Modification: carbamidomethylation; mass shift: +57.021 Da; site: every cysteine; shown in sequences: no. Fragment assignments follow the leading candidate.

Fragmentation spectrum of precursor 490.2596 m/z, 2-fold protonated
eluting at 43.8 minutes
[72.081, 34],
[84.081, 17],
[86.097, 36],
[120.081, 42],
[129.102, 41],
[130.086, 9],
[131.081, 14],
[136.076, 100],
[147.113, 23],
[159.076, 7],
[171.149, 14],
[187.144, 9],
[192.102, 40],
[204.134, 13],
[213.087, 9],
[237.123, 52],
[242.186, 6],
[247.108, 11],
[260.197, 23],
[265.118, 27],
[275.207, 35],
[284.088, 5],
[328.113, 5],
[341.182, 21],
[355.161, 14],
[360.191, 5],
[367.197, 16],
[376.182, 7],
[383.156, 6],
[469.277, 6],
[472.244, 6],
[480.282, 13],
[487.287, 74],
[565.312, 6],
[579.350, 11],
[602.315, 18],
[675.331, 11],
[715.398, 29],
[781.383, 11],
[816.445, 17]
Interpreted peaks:
| m/z | ion |
|---|---|
| 84.08 | Imm-K-17 |
| 86.10 | Imm-L/I |
| 129.10 | y1-18 |
| 130.09 | y1-17 |
| 136.08 | Imm-Y |
| 147.11 | y1 |
| 213.09 | DP internal |
| 237.12 | a2 |
| 247.11 | b2-18 |
| 265.12 | b2 |
| 275.21 | y2 |
| 328.11 | DPD internal |
| 341.18 | PDK internal |
| 360.19 | b3-18 |
| 469.28 | y4-18 |
| 487.29 | y4 |
| 602.32 | y5 |
| 715.40 | y6 |
| 816.45 | y7 |
Top hit: YTIDPDKK
Confidence: 0.99
PTMs: none
Molecular formula: C44H70N10O15
Calculated mass: 978.5022 Da
Precursor error: +2.5 ppm
Matched intensity: 63%
Bonds covered: 6 of 7
From protein: Putative RagA protein (PBR_0001, D8DXH1)
Organism: Segatella baroniae
Precursor neutral mass: 978.505 Da
Order not fixed by the main ion series: P5-D6

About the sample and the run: The analysed material came from Segatella baroniae B14. Sample conditions: strain: B14; material: cells; medium: M2-B. Proteolysis was carried out with trypsin. Instrument and fragmentation method: Q Exactive HF, HCD.